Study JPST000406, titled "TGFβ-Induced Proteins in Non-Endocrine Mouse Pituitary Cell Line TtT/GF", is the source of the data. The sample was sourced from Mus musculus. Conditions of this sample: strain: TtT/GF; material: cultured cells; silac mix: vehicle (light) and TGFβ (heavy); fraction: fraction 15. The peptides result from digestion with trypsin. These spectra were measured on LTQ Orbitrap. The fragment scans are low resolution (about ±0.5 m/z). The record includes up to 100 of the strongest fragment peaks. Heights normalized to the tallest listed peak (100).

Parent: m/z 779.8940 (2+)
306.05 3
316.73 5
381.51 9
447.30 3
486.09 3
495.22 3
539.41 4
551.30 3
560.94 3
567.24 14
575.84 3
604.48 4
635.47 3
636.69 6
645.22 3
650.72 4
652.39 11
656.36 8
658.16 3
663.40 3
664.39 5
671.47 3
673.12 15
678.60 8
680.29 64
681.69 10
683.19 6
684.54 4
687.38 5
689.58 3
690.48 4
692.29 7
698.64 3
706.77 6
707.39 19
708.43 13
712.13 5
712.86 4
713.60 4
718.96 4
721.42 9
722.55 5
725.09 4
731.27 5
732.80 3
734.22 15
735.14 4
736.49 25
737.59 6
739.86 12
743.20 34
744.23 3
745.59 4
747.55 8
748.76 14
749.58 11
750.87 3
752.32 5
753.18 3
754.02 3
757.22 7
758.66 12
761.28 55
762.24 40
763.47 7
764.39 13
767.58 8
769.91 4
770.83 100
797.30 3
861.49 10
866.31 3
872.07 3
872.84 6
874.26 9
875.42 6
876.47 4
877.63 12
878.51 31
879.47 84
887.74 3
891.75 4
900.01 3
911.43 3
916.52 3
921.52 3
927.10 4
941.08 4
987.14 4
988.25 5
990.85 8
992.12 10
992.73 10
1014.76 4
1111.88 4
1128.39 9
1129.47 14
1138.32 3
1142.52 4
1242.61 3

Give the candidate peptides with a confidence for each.
GQMLHIPTMENGPK[Label:13C(6)]
Estimated confidence: confident
Other possibilities: n/a

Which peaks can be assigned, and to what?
[(567.24, "b5"), (652.39, "a6"), (664.39, "y6-NH3"), (678.60, "y12-H2O++"), (680.29, "b6"), (764.39, "y7-H2O"), (770.83, "parent-H2O++"), (861.49, "b8-NH3 or y8-H2O"), (878.51, "b8"), (879.47, "y8"), (992.73, "y9"), (1129.47, "y10"), (1242.61, "y11")]